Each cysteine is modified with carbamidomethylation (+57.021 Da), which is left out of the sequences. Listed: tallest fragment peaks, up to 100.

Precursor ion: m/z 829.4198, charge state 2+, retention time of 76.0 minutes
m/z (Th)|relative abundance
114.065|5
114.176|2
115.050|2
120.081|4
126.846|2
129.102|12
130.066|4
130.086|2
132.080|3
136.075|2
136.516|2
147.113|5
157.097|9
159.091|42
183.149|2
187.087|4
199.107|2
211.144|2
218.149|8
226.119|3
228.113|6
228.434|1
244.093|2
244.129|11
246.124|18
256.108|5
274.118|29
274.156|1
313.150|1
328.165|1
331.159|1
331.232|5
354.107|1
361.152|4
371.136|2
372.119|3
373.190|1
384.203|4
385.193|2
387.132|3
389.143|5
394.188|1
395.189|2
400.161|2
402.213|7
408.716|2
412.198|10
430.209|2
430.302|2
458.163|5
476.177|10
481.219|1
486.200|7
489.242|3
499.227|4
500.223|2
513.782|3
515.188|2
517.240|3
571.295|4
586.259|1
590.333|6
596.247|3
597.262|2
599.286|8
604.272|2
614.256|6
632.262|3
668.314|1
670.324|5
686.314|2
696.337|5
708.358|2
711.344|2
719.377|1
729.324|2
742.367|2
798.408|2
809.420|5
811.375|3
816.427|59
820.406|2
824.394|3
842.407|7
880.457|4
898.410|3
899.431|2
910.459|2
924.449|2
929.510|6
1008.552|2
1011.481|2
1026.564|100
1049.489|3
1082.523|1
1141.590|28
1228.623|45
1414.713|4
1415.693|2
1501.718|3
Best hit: GVSWSDPLPECVIAK
Conf.: near certain, 99%
Calculated mass: 1656.8181 Da
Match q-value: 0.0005
Protein match: C4b-binding protein alpha chain (C4bpa, Q63514)
Stretches of unproven order: G1-V2
Explained peaks: 129.102 = a2+; 130.086 = y1-NH3+; 147.113 = y1+; 157.097 = b2+; 159.091 = imm W; 183.149 = PL-CO internal; 211.144 = PL internal; 218.149 = y2+; 226.119 = b3-H2O+; 244.129 = b3+; 246.124 = SW-CO internal; 256.108 = SW-H2O internal; 274.118 = SW internal; 331.232 = y3+; 361.152 = SWS internal; 371.136 = WSD-H2O internal; 373.190 = CVI internal; 387.132 = PEC internal; 389.143 = WSD internal; 402.213 = a4+; 408.716 = y7++; 412.198 = b4-H2O+; 430.209 = b4+; 430.302 = y4+; 476.177 = SWSD internal; 486.200 = WSDP internal; 489.242 = a5+; 499.227 = b5-H2O+; 513.782 = y9++; 517.240 = b5+; 571.295 = y10++; 590.333 = y5+; 599.286 = PECVI internal; 604.272 = a6+; 614.256 = b6-H2O+; 632.262 = b6+; 670.324 = PECVIA internal; 696.337 = PLPECV internal; 719.377 = y6+; 729.324 = b7+; 742.367 = y13-H2O++; 798.408 = y7-H2O+; 816.427 = y7+; 820.406 = precursor-H2O++; 824.394 = b8-H2O+; 842.407 = b8+; 929.510 = y8+; 1008.552 = y9-H2O+; 1026.564 = y9+; 1141.590 = y10+; 1228.623 = y11+; 1414.713 = y12+; 1501.718 = y13+

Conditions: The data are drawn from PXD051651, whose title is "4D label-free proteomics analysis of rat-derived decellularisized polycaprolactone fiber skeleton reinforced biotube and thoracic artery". Sample organism: Rattus norvegicus. Experimental condition: material: decellularized polycaprolactone fiber reinforced biotube. The digestion used trypsin. Fragmentation by HCD; spectra measured on Orbitrap Fusion.